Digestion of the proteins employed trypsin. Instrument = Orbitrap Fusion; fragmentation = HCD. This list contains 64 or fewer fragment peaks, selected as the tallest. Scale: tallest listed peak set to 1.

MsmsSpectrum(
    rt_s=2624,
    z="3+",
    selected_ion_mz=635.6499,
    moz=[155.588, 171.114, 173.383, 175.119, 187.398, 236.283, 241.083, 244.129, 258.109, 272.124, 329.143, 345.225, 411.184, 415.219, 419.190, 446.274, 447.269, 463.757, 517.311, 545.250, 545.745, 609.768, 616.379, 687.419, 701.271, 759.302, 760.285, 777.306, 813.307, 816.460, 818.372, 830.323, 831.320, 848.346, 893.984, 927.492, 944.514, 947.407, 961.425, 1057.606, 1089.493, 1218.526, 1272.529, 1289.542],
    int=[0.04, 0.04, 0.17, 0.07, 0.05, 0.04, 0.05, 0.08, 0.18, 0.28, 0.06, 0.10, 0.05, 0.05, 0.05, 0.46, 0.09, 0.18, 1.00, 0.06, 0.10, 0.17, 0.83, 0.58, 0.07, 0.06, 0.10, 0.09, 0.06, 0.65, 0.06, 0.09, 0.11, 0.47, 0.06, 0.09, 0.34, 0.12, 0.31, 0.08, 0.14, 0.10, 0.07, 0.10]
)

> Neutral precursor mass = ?
Taking the proton mass 1.00728 off the m/z and then multiplying by 3 gives 1903.928 Da.

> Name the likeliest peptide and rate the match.
DGVFNDEAIQEAVATVAR, probability 0.99

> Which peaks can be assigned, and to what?
517.31 y5, 616.38 y6, 816.46 y8, 687.42 y7, 848.35 b8, 446.27 y4, 944.51 y9, 961.43 b9, 272.12 b3, 463.76 y9-H2O(2+), 258.11 internal QE, 1089.49 b10, 831.32 b8-NH3, 345.23 y3, 1289.54 b12, 1218.53 b11, 760.29 b7-NH3, 927.49 y9-NH3, 830.32 b8-H2O, 777.31 b7, 244.13 a3, 1057.61 y10, 1272.53 b12-NH3, 175.12 y1, 759.30 b7-H2O, 419.19 b4, 171.11 internal AV

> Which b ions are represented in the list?
b3, b4, b7, b8, b9, b10, b11 and b12.

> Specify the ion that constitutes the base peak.
The signal at m/z 517.311 is annotated y5: the last 5 residues (ATVAR), charge 1+.

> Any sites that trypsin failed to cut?
No missed cleavages.